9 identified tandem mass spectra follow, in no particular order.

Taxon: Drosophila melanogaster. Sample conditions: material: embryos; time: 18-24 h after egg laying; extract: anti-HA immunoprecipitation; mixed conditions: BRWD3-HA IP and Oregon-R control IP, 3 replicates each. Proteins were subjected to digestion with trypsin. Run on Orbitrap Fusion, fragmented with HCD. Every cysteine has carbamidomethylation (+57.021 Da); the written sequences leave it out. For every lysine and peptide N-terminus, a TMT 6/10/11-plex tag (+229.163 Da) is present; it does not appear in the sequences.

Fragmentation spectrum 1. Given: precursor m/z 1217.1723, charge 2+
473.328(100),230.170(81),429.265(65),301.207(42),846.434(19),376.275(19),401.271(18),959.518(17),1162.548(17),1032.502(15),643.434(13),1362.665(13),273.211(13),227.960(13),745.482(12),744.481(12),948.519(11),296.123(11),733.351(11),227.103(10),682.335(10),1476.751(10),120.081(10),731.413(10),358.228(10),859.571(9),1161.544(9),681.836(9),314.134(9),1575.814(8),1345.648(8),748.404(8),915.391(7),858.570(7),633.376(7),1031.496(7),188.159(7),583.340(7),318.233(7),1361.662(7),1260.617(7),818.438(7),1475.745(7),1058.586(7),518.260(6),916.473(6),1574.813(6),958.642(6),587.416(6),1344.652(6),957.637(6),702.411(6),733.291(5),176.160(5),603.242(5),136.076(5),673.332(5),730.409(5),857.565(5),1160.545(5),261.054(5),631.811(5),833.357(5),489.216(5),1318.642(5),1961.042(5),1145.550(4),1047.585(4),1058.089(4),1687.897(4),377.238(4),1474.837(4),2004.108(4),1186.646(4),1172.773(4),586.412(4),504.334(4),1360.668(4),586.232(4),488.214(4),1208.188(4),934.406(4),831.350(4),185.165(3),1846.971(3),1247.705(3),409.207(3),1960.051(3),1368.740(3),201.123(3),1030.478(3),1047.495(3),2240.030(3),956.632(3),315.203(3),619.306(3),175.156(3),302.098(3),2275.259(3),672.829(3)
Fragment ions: 230.17 (tag ion), 358.23 (b1), 376.28 (y1), 504.33 (y2), 518.26 (b2), 619.31 (b3), 633.38 (y3), 733.35 (b4), 748.40 (y4), 818.44 (a5), 846.43 (b5), 948.52 (y6), 959.52 (b6), 1047.59 (y7), 1058.59 (b7), 1186.65 (b8), 1247.71 (y9), 1368.74 (b10-H2O), 1474.84 (y11)
Top candidate: QCTNLIVQSIVSIDEQK
Confidence: confident
Mass error: -2.1 ppm
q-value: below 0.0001

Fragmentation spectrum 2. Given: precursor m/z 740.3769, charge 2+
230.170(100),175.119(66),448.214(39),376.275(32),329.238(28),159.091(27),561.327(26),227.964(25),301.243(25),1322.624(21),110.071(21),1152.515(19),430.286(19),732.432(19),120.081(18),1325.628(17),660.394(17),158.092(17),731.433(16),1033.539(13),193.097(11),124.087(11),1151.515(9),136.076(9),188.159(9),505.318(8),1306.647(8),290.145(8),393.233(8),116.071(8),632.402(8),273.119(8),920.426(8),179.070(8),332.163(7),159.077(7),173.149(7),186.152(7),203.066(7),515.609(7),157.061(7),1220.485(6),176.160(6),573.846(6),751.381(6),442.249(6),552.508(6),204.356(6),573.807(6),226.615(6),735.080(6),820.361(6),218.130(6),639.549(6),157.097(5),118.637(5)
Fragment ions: 158.09 (y1-NH3), 159.09 (W immonium), 175.12 (y1), 230.17 (tag ion), 273.12 (y2-NH3), 290.15 (y2), 301.24 (a1), 329.24 (b1), 332.16 (int TMV), 430.29 (b2), 448.21 (y4), 561.33 (b3), 632.40 (a4), 660.39 (b4), 731.43 (b5), 820.36 (y7), 1151.52 (y10)
Top candidate: VTMVAWDASDR
Confidence: confident
Mass error: +0.1 ppm
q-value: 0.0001

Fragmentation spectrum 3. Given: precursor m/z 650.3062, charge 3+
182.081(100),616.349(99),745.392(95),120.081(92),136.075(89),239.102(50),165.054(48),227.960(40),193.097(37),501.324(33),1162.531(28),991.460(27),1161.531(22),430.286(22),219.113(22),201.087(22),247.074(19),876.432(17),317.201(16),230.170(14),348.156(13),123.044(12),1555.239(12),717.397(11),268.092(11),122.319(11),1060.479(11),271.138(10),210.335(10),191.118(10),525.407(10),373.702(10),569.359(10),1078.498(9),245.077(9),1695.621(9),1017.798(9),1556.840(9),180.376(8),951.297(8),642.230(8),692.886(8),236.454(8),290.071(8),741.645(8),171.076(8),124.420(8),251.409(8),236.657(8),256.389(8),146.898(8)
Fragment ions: 120.08 (F immonium), 136.08 (Y immonium), 182.08 (y1), 191.12 (int FA-CO), 201.09 (int AE), 219.11 (int FA), 230.17 (tag ion), 239.10 (y2), 245.08 (int DE), 247.07 (int MD), 317.20 (b1), 348.16 (int FAE), 430.29 (b2), 501.32 (b3), 616.35 (b4), 717.40 (a5), 745.39 (b5), 876.43 (b6), 991.46 (b7), 1060.48 (b8-H2O), 1078.50 (b8), 1161.53 (b9-H2O), 1162.53 (b9-H2O isotope)
Top candidate: SLADEMDSTFAELAGY
Confidence: confident
Mass error: -0.4 ppm
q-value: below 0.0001

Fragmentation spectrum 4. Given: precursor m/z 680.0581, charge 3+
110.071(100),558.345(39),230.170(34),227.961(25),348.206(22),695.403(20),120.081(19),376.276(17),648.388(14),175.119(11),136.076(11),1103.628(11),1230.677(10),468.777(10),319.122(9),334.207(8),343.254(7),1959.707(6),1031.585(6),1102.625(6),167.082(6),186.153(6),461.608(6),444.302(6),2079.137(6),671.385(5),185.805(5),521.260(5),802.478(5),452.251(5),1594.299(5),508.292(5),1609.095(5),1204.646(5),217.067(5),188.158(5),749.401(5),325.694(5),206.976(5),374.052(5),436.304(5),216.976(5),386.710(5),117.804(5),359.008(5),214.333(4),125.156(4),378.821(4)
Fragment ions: 110.07 (H immonium), 175.12 (y1), 230.17 (tag ion), 343.25 (b1), 348.21 (b4++), 444.30 (b2), 468.78 (b6++), 558.35 (b3), 671.39 (y6-H2O), 695.40 (b4), 802.48 (y7), 1031.59 (y9), 1102.63 (y10), 1230.68 (y11)
Top candidate: LTNHLQATQLQISSVR
Confidence: confident
Mass error: -0.4 ppm
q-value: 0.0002

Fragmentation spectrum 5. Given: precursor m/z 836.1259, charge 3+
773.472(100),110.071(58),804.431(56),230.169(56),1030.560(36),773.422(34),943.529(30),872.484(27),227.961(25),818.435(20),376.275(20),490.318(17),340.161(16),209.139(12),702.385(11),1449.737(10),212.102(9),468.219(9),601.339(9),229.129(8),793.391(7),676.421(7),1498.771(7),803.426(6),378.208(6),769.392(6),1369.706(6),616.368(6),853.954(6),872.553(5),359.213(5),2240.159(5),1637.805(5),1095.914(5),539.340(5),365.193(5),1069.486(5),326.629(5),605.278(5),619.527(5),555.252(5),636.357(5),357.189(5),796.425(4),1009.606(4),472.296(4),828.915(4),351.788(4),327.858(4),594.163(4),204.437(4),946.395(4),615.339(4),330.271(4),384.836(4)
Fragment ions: 110.07 (H immonium), 212.10 (int PN), 230.17 (tag ion), 340.16 (int PNQ), 359.21 (b1), 365.19 (int QHV), 376.28 (y1), 468.22 (int PNQQ), 472.30 (b2), 490.32 (y2), 601.34 (b3), 605.28 (int PNQQH), 676.42 (y4), 702.39 (b4), 773.42 (b5), 773.47 (y5), 872.48 (b6), 943.53 (b7), 1009.61 (y7), 1030.56 (b8), 1369.71 (b11)
Top candidate: EIETAVASPNQQHVPSVNK
Confidence: confident
Mass error: -1.4 ppm
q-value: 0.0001

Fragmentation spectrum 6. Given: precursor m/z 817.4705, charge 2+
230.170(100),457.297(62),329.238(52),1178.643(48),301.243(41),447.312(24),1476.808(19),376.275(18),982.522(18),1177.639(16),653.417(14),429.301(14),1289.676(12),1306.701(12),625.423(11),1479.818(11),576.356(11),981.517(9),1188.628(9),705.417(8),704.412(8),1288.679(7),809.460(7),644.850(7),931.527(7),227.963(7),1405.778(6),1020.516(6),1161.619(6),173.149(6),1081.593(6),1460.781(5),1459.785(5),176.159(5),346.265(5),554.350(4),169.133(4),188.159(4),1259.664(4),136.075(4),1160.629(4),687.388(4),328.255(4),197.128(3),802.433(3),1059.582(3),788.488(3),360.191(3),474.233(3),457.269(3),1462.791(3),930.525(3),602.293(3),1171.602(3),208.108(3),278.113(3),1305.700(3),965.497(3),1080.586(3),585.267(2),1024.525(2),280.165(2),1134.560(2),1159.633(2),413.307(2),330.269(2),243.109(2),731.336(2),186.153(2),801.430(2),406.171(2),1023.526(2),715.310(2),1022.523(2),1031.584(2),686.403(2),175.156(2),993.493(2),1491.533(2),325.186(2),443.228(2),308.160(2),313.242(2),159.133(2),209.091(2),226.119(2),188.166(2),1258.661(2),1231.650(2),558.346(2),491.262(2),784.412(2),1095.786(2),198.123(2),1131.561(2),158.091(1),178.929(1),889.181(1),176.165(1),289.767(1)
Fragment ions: 136.08 (Y immonium), 169.13 (int PV-CO), 197.13 (int PV), 198.12 (int QP-CO), 226.12 (int QP), 230.17 (tag ion), 243.11 (int NQ), 278.11 (int YN), 301.24 (a1), 325.19 (int QPV), 329.24 (b1), 360.19 (int PVY), 376.28 (y1), 406.17 (int YNQ), 429.30 (a2), 447.31 (y2), 457.30 (b2), 474.23 (int PVYN), 491.26 (y6++), 554.35 (b3), 558.35 (y3-H2O), 576.36 (y3), 602.29 (int PVYNQ), 625.42 (a4), 653.42 (b4), 686.40 (y4-H2O), 687.39 (y4-NH3), 704.41 (y4), 731.34 (int PVYNQE), 801.43 (y5-NH3), 930.53 (b6), 981.52 (y6), 1080.59 (y7), 1159.63 (y8-H2O), 1177.64 (y8), 1258.66 (b9), 1288.68 (y9-NH3), 1305.70 (y9)
Top candidate: VQPVYNQEAK
Confidence: confident
Mass error: +1.4 ppm
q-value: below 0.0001

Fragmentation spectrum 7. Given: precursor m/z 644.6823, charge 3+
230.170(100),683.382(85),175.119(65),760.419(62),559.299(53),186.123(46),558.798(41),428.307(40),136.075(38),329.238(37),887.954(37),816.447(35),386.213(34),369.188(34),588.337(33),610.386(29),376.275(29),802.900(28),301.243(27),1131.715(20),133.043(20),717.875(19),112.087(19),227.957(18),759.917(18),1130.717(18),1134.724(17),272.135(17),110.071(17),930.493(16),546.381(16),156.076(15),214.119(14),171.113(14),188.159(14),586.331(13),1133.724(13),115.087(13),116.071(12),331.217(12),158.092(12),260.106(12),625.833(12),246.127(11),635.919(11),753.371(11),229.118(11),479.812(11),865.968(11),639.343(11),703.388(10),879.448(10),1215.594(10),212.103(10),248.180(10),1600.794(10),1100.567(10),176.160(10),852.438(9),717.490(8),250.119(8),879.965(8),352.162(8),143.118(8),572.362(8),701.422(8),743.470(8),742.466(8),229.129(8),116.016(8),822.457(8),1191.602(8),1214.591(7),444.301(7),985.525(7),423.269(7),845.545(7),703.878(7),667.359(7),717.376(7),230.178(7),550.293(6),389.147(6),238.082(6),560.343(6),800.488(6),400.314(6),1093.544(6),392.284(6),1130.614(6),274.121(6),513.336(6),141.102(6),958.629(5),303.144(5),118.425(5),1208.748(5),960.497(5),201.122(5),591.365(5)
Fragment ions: 112.09 (R-NH3 immonium), 133.04 (C(cam) immonium), 136.08 (Y immonium), 158.09 (y1-NH3), 175.12 (y1), 230.17 (tag ion), 272.14 (y2-NH3), 301.24 (a1), 329.24 (b1), 369.19 (y3-NH3), 386.21 (y3), 389.15 (int CID), 400.31 (a2), 428.31 (b2), 558.80 (y9++), 559.30 (y9++ isotope), 560.34 (a3), 586.33 (y5), 588.34 (b3), 683.38 (y6), 701.42 (b4), 717.38 (b10++), 816.45 (b5), 930.49 (b6), 985.53 (y8-NH3), 1093.54 (b7), 1214.59 (y10-NH3), 1215.59 (y10-NH3 isotope)
Top candidate: VVCIDNYRPSIPNR
Confidence: confident
Mass error: +0.0 ppm
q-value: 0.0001

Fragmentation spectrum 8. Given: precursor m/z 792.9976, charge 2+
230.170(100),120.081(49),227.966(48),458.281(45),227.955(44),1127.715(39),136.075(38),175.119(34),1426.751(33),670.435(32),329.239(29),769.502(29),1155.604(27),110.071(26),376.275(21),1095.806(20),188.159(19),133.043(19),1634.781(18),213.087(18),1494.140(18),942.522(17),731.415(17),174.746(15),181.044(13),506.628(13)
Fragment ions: 175.12 (y1), 230.17 (tag ion), 458.28 (b2), 670.44 (b4), 769.50 (b5), 1127.72 (y11)
Top candidate: LDIVVIGSVVVSR
Confidence: fairly confident
Mass error: -0.4 ppm
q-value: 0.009

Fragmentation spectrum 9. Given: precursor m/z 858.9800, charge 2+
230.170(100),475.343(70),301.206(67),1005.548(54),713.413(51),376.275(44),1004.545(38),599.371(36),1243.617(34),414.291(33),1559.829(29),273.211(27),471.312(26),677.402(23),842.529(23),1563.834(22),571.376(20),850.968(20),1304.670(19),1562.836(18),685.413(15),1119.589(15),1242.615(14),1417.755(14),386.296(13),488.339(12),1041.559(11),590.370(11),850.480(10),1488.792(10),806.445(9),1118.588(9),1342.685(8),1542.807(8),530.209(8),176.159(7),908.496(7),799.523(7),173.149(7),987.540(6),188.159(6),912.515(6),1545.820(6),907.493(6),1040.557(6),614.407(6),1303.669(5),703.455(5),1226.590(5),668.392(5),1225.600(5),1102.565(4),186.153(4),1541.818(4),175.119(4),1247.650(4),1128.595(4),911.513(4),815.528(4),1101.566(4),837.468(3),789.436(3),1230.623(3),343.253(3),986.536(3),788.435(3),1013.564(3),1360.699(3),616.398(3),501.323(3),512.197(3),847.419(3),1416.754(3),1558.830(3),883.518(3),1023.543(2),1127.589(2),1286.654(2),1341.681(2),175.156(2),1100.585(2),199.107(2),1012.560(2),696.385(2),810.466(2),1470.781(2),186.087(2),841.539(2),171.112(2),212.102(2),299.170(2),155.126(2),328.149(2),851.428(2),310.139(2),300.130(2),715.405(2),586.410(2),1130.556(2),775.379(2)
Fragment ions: 171.11 (int LG), 186.09 (int GQ), 199.11 (int PT), 212.10 (int NP), 230.17 (tag ion), 273.21 (a1), 299.17 (int LGQ), 300.13 (int GQN), 301.21 (b1), 310.14 (int PTE-H2O), 328.15 (int PTE), 376.28 (y1), 386.30 (a2), 414.29 (b2), 471.31 (b3), 475.34 (y2), 530.21 (int PTESD), 571.38 (a4), 590.37 (y3), 599.37 (b4), 677.40 (y4), 685.41 (a5), 696.39 (b5-NH3), 713.41 (b5), 788.44 (y5-H2O), 806.45 (y5), 810.47 (b6), 883.52 (a7), 907.49 (y6), 911.51 (b7), 986.54 (y7-H2O), 1004.55 (y7), 1012.56 (a8), 1040.56 (b8), 1100.59 (y8-H2O), 1101.57 (y8-NH3), 1102.57 (y8-NH3 isotope), 1118.59 (y8), 1127.59 (b9), 1242.62 (b10), 1303.67 (y10), 1341.68 (b11), 1416.75 (y11)
Top candidate: ALGQNPTESDVK
Confidence: confident
Mass error: -0.3 ppm
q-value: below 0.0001